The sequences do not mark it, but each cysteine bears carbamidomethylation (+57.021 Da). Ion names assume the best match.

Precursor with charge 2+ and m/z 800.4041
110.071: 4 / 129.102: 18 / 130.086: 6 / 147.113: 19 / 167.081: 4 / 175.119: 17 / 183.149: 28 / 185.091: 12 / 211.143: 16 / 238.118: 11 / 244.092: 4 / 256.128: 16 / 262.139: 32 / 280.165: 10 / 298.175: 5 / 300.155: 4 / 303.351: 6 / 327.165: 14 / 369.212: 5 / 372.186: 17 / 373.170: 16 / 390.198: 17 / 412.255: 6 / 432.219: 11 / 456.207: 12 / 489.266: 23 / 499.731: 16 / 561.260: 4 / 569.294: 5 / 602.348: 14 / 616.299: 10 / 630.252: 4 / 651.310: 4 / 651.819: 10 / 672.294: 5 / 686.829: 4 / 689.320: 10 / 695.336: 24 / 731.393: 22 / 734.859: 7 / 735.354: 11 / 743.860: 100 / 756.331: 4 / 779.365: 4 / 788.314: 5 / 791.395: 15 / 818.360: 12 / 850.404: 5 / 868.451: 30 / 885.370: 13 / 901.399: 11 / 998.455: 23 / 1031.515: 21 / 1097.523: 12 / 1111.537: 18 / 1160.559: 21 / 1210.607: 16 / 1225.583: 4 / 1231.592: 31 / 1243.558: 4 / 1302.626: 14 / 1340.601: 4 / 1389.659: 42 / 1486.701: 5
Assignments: y(1) +K 147.113; y(2) +D 262.139; y(3) +Q 390.198; y(4) +V 489.266; y(5) +I 602.348; y(6) +E 731.393; y(7) +H 868.451; y(8) +Y 1031.515; y(9) +E 1160.559; y(10) +A 1231.592; y(10) 2+ 616.299; y(11) +A 1302.626; y(11) 2+ 651.819; y(12) +S 1389.659; y(12) 2+ 695.336; y(13) +P 1486.701; y(13) 2+ 743.860; b(2) +LP 211.143; b(3) +S 298.175; b(4) +A 369.212; b(6) +AE 569.294; b(9) +YHE 998.455; b(9) 2+ 499.731; b(10) +I 1111.537; b(11) +V 1210.607; y(1)-H2O 129.102; y(1)-NH3 130.086; y(3)-H2O 372.186; y(3)-NH3 373.170; y(13)-H2O 2+ 734.859; y(13)-NH3 2+ 735.354; b(3)-H2O 280.165; a(2) 183.149; parent-H2O 2+ 791.395; PS-H2O internal 167.081; PS internal 185.091; PSA-H2O internal 238.118; QD internal 244.092; PSA internal 256.128; PSAA internal 327.165; PSAAE internal 456.207; imm H 110.071
Best hit: LPSAAEYHEIVQDK [99%]
Formula: C71H110N18O24
Theoretical neutral mass: 1598.7940 Da
Mass error: -0.2 ppm
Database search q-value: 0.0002
Residues whose order the peaks leave open: none

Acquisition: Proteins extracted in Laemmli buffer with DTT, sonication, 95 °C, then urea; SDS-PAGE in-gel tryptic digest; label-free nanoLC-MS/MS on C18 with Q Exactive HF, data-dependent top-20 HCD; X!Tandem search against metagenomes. Sample conditions: organism: microbial mat metagenome (Epsilon- and Gammaproteobacteria); material: filamentous microbial biofilm; setting: shallow-water marine gas vent, about 3 m depth; extract: total protein, Laemmli buffer and urea, in-gel trypsin digest; method: label-free nanoLC-MS/MS, C18, Q Exactive HF, data-dependent acquisition. The proteins were cleaved with trypsin.